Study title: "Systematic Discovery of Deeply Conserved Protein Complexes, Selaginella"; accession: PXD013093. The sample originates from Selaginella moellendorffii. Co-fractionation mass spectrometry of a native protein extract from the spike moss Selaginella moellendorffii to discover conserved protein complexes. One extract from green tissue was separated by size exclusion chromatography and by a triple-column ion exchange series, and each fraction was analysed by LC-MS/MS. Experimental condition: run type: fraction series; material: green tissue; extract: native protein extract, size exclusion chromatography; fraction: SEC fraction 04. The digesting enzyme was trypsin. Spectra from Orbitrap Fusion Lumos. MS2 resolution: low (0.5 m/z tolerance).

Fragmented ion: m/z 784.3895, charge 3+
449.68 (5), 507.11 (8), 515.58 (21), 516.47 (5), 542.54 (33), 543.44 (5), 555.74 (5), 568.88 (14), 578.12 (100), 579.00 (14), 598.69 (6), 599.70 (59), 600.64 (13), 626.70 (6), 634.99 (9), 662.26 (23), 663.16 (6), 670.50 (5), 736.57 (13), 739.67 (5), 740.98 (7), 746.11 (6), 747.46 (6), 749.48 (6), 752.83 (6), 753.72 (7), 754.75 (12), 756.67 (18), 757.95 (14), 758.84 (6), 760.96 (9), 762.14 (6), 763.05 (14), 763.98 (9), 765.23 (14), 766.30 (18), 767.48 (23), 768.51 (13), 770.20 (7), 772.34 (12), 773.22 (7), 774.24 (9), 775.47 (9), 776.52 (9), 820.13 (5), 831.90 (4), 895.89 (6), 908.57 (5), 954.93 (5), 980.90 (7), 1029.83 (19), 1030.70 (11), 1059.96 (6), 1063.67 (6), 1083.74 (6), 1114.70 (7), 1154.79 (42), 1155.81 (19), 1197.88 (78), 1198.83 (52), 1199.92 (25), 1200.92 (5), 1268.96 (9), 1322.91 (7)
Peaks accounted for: 1029.83 (y9), 515.58 (y9 2+), 1197.88 (y11), 599.70 (y11 2+), 1268.96 (y12), 634.99 (y12 2+), 670.50 (y13 2+), 542.54 (b10 2+), 1154.79 (b11), 578.12 (b11 2+), 662.26 (b13 2+), 895.89 (b17 2+), 1059.96 (b20 2+), 568.88 (b11-H2O 2+), 1030.70 (y9 isotope), 1155.81 (b11 isotope), 1198.83 (y11 isotope)
Possible sequences:
1) RSPGEVEEQAAPAPQIEEQASK - 0.90
PTMs: none; Molecular formula: C98H159N29O38; Theoretical neutral mass: 2350.1401 Da; Share of listed intensity explained: 55%; Backbone bonds with an ion: 6 of 21; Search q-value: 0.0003; Protein: Uncharacterized protein (SELMODRAFT_448213, D8T5M0); Taxon: Selaginella moellendorffii; Precursor neutral mass: 2350.147 Da; Order taken from the database: R1-Q9, P12-A13, P14-E17, E18-A20, S21-K22